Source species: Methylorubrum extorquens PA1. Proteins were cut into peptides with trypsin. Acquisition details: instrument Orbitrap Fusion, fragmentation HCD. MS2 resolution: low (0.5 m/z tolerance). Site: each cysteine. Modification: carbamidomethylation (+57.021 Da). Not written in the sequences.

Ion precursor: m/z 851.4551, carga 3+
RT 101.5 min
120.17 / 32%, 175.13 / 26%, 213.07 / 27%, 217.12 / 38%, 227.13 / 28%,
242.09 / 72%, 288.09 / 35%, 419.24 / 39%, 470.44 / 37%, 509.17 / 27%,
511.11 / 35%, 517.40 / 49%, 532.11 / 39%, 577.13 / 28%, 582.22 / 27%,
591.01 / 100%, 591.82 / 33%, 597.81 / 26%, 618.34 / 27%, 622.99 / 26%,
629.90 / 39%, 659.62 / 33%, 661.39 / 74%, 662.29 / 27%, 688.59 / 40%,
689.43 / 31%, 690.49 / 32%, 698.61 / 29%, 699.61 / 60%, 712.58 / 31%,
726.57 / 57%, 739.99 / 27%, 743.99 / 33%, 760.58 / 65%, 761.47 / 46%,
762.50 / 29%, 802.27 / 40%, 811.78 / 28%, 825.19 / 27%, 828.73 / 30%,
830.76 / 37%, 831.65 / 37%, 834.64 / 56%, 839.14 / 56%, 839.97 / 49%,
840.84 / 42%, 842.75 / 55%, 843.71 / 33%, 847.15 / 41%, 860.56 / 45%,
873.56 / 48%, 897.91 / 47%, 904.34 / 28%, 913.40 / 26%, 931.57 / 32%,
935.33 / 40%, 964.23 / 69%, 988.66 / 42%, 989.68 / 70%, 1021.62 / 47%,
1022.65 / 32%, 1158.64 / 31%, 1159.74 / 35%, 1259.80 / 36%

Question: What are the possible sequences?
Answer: LQVEHPVTEM[Oxidation]ITGLDLVELMIR (near certain)

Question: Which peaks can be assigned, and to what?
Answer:
  591.01 b10 2+
  661.39 y5
  242.09 b2
  760.58 y6 or y13 2+
  726.57 b13 2+
  517.40 b9 2+
  873.56 y7
  988.66 y8
  532.11 y4
  419.24 y3
  470.44 b4
  1259.80 y11
  288.09 y2
  1158.64 y10
  904.34 b8
  662.29 y5 isotope
  825.19 y14 2+
  175.13 y1

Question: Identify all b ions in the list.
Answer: b2, b4, b8, b9, b10 and b13.

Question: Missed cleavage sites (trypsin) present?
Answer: None were missed.

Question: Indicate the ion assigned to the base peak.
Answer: The peak at m/z 591.01 comes from b10 2+, that is, the first 10 residues (LQVEHPVTEM), charge 2+.